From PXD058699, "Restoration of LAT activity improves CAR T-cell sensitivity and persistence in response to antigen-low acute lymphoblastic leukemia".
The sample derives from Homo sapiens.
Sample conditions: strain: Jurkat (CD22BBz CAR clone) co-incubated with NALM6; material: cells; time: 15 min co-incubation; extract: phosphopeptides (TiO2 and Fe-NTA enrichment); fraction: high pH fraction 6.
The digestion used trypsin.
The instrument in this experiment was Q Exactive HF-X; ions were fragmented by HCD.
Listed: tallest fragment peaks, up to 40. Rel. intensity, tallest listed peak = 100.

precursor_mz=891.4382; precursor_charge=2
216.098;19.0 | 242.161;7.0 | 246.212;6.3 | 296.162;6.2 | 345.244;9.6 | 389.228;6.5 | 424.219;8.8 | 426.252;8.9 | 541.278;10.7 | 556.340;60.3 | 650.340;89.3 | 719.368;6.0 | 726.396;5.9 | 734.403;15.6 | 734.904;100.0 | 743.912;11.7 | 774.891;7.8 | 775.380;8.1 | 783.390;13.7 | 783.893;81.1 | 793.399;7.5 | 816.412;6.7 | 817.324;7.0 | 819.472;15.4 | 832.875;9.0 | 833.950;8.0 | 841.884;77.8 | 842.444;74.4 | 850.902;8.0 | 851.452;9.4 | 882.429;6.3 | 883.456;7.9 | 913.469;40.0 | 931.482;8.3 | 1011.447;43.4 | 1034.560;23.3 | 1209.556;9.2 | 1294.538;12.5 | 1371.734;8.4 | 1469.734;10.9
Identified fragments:
m/z 650.340: y6
m/z 1011.447: y9
m/z 1469.734: y13
m/z 783.893: y14²⁺
m/z 216.098: b2
m/z 719.368: y7-H3PO4
m/z 816.412: y8-H3PO4
m/z 913.469: y9-H3PO4
m/z 734.904: y14-H3PO4²⁺
m/z 774.891: y14-H2O²⁺
m/z 775.380: y14-NH3²⁺
m/z 851.452: b8-NH3
m/z 1034.560: b10-H3PO4
m/z 842.444: prec-H3PO4²⁺
m/z 882.429: prec-H2O²⁺
m/z 296.162: internal-PPT
m/z 424.219: internal-PPTQ
m/z 556.340: internal-PPTQK[Label:2H(4)]
Peptide: TNPPTQK[Label:2H(4)]PPS[Phospho]PPMSGR[Label:13C(6)]
Confidence: high, 90%
Mods: a SILAC label on K7, phosphorylation on S10 and a heavy SILAC label on R16
Formula: C66[13C]6H115[2H]4N22O26PS
Calculated mass: 1780.8577 Da
Error: +2.4 ppm
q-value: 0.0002
Source protein: Abl interactor 1 (ABI1, Q8IZP0)
Taxon: Homo sapiens
Stretches of unproven order: T1-N2, P4-K7, P8-S10, P11-R16